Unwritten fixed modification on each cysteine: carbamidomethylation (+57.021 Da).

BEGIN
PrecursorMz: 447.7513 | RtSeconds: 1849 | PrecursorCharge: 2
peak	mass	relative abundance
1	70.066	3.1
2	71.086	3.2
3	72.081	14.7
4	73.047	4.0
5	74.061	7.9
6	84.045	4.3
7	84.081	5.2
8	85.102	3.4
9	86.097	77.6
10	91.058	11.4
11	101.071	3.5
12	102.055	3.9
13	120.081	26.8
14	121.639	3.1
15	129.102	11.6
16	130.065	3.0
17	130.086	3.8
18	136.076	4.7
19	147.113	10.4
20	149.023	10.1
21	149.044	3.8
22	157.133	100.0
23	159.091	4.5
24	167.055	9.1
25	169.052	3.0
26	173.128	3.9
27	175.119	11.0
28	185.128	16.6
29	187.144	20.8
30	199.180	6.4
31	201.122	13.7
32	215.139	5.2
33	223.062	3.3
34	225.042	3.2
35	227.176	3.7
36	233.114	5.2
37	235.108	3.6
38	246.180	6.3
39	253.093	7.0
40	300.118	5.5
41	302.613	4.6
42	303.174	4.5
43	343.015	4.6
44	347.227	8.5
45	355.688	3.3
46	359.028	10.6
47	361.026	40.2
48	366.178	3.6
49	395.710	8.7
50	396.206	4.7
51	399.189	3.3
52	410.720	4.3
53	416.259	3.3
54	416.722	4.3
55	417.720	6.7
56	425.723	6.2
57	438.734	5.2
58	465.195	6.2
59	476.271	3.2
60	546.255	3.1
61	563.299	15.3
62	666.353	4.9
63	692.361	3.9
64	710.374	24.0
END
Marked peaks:
- a2, 157.133
- imm(L/I), 86.097
- imm(F), 120.081
- y6, 710.374
- b2, 185.128
- y5, 563.299
- imm(V), 72.081
- internal-TV, 201.122
- y1-H2O, 129.102
- y1, 147.113
- y3, 347.227
- imm(T), 74.061
- y2, 246.180
- internal-FSET, 465.195
- imm(K-NH3), 84.081
- imm(E-H2O), 84.045
- imm(E), 102.055
- y6-H2O, 692.361
- internal-TV-CO, 173.128
- y1-NH3, 130.086
- internal-FS, 235.108
- y6++, 355.688
- y4, 476.271
Hits:
1) AIFSETVK - 0.99
Elemental formula: C41H67N9O13
Calculated mass: 893.4858 Da
Precursor error: +2.5 ppm
Explained intensity: 59%
Backbone bonds with an ion: 6 of 7
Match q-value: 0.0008
Species: Aspergillus brasiliensis
Observed mass: 893.488 Da
Order taken from the database: A1-I2

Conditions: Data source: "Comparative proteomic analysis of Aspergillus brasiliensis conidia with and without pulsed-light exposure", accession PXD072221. Organism: Aspergillus brasiliensis CBS 101740. Conditions of this sample: strain: CBS 101740; material: conidia; treatment: untreated control; dose: 0 J/cm2. Proteins were digested with trypsin. Data were collected on Q Exactive HF.